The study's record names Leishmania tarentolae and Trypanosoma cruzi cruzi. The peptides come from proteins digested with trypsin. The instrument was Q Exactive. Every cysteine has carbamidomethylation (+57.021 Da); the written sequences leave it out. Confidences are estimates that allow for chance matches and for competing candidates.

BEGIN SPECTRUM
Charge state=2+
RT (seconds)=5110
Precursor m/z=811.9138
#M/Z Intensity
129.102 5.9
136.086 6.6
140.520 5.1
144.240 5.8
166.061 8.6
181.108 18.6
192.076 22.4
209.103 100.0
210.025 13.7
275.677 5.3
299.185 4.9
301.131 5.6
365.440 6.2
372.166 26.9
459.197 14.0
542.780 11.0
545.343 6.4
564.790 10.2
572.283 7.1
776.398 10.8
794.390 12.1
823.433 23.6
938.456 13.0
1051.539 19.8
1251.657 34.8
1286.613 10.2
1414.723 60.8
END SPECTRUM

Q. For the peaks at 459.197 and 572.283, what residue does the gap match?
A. It works out to 113.086, which fits leucine or isoleucine (L/I) (residue mass 113.084).

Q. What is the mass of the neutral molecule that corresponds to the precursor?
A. It comes to 1621.813 Da, via (m/z − 1.00728) × 2.

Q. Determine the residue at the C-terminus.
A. K (lysine).

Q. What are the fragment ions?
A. 209.103 = b2, 1414.723 = y11, 1251.657 = y10, 372.166 = b3, 823.433 = y6, 1051.539 = y8, 181.108 = a2, 459.197 = b4, 938.456 = y7, 776.398 = y12(2+), 572.283 = b5, 545.343 = y4, 129.102 = y1-18, 301.131 = HY internal

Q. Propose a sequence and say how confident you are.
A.
1. AHYSLIDYDRIEK, probability 99%